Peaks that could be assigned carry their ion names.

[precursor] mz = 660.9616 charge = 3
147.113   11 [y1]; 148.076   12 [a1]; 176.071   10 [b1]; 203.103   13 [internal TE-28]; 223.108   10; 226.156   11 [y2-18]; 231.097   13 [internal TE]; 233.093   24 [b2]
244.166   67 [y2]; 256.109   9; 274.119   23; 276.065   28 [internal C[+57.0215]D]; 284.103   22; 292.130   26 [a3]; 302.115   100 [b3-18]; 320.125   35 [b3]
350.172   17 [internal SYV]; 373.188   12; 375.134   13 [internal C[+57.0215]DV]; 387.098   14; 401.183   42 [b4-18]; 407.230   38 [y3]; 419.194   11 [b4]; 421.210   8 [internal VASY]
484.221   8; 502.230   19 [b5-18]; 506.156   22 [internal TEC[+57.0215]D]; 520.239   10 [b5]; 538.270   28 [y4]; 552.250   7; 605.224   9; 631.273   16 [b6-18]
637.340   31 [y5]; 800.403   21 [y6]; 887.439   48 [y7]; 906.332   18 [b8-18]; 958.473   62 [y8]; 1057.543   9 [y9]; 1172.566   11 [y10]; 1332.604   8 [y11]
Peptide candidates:
1. [+27.9949]-FGSVTEC[+57.0215]DVASYVMYPK (very likely, 90%)
Chemical formula: C88H129N19O29S2
Matched intensity: 87%
Bond coverage: 16 of 16
Neutral mass: 1979.863 Da
Order taken from the database: none

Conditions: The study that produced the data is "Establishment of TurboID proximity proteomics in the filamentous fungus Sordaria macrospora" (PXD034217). organism=Sordaria macrospora. Recorded for this sample: material: mycelium; medium: Sordaria Westergaard's medium with 50 nM biotin and 40 mg/L arginine; time: 4 days growth; treatment: biotin boost 10 µM, 30 min; extract: biotin affinity purification (Strep-Tactin). Protein digestion was performed with trypsin. The instrument in this experiment was Q Exactive HF. Fragment m/z values are singly charged equivalents where a charge could be assigned, and as recorded otherwise.